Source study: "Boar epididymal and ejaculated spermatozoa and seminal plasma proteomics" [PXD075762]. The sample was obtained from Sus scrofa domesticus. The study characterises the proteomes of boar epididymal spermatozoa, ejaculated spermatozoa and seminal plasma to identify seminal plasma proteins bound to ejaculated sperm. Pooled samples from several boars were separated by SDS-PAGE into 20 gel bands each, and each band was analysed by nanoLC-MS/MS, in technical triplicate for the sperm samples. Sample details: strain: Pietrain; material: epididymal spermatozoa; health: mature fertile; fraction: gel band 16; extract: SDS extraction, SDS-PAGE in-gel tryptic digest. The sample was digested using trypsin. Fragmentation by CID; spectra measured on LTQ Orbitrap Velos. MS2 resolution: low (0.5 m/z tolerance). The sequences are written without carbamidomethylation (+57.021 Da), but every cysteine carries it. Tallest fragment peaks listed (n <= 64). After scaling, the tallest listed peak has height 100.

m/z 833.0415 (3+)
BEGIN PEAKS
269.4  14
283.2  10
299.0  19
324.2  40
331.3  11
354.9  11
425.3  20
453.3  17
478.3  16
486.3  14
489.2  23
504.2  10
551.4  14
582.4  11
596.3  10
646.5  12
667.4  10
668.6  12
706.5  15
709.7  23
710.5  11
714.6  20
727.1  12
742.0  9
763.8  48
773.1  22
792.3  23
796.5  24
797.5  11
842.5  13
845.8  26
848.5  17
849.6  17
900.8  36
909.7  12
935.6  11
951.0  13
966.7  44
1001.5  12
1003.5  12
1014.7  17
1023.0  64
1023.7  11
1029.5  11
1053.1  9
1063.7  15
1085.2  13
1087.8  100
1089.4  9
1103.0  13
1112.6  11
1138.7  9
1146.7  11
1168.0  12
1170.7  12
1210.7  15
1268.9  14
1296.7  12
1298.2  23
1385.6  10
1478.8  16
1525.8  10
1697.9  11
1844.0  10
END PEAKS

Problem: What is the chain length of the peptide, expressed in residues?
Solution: 21 amino acid residues.

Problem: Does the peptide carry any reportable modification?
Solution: None.

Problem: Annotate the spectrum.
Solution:
y3	331.3
y4	478.3
y7	848.5
y9	1063.7
y10	1210.7
y12(2+)	706.5
y14	1525.8
y14(2+)	763.8
y16(2+)	909.7
y17(2+)	966.7
y18(2+)	1023.0
y19(2+)	1087.8
b2	324.2
b3	453.3
b8	1029.5
y16-18(2+)	900.8
b6-17	792.3
a8 or b17-18(2+)	1001.5

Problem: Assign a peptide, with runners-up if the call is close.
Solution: {"YCEINEYGGNSFSKPCIFPSK": "near certain, 99%"}

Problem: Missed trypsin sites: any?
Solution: It has none.